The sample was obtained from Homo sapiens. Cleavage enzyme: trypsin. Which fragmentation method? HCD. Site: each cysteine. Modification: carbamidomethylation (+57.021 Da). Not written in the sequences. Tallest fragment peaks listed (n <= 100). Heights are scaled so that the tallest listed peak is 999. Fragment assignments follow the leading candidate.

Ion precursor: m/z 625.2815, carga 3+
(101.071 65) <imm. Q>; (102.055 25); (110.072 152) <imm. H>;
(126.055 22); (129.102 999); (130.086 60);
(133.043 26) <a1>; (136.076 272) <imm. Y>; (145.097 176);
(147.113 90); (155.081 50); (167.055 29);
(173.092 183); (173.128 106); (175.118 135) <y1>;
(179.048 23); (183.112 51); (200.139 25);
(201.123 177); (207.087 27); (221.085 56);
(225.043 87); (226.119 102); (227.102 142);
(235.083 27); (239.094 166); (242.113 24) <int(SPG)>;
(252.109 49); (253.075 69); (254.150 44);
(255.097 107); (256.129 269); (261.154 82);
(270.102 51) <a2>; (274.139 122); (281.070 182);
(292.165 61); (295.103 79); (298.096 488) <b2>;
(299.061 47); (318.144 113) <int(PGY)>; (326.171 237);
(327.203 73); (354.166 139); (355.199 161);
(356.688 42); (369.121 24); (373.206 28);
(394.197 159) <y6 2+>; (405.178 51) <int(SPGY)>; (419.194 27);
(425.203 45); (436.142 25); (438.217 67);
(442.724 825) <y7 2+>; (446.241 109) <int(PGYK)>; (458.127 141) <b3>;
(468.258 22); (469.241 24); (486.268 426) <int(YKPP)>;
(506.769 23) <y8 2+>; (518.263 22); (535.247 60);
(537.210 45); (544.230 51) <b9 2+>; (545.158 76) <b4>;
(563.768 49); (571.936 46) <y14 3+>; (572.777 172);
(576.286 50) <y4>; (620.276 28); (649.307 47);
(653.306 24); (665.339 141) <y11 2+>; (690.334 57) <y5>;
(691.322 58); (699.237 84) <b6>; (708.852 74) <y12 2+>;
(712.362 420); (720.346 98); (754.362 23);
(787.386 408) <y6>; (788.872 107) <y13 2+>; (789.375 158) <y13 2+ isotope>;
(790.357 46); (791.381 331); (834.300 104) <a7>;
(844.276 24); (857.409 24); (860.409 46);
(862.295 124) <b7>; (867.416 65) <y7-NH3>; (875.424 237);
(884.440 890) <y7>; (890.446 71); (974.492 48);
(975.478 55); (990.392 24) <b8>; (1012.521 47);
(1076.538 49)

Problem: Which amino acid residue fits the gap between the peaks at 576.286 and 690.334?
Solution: A difference of 114.048 is observed; it matches asparagine (N), residue mass 114.043.

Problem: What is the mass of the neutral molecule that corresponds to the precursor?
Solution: By the relation M = (m/z − 1.00728) × 3, M is 1872.823 Da.

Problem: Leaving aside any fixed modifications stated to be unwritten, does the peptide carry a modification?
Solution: No modifications to list.

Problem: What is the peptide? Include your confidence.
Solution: CHCSPGYKPPNCQIR
Certainty: 0.99